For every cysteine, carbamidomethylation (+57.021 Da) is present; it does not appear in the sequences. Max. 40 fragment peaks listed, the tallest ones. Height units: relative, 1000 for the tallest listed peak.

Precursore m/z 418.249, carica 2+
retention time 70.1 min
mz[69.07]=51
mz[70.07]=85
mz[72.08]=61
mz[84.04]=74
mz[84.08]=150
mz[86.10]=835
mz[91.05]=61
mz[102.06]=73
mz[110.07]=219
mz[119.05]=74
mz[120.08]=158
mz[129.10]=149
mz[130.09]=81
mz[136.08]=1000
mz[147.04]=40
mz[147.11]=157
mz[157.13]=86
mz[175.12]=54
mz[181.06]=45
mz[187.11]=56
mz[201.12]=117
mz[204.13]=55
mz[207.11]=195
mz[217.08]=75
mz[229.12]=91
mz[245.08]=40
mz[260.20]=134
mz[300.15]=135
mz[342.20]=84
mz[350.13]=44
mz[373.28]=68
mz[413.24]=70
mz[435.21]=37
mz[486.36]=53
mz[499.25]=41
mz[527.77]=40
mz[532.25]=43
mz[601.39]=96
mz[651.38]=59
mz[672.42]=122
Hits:
1) YADILLK, probability 0.99
Modifications: none | Elemental formula: C40H66N8O11 | Calculated monoisotopic mass: 834.4851 Da | Explained intensity: 70% | Bond coverage: 6 of 6 | Protein's organism: Mytilus edulis | Order taken from the database: none
Peak labels: 147.11 [y1], 260.20 [y2], 373.28 [y3], 486.36 [y4], 601.39 [y5], 672.42 [y6], 350.13 [b3], 129.10 [y1-H2O], 130.09 [y1-NH3], 207.11 [a2], 201.12 [internal DI-CO], 229.12 [internal DI], 300.15 [internal ADI], 342.20 [internal DIL], 413.24 [internal ADIL], 84.08 [K-NH3 immonium], 86.10 [L/I immonium], 136.08 [Y immonium]

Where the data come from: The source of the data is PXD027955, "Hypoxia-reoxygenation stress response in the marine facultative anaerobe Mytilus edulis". Sample species: Mytilus edulis. Recorded for this sample: material: digestive gland mitochondria; extract: phosphoprotein enrichment; treatment: normoxic control. Cleaved with trypsin. The mass spectrometer was Q Exactive.